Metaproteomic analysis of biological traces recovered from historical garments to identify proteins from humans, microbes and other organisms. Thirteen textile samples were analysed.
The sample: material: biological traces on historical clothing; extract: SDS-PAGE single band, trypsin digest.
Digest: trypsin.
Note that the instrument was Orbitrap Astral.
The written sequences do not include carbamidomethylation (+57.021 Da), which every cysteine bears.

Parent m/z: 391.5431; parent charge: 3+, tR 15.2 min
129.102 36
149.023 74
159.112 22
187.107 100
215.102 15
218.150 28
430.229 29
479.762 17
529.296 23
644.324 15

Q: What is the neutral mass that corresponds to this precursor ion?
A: A neutral mass of 1171.607 Da follows from (m/z − 1.00728) × 3.

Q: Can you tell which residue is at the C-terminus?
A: Lysine, symbol K.

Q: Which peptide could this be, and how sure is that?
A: DVSVKDVPDAK (99%)

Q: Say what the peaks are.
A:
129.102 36 y1-H2O
149.023 74 ?
159.112 22 ?
187.107 100 a2
215.102 15 b2
218.150 28 y2
430.229 29 y4
479.762 17 y9++
529.296 23 b5
644.324 15 b6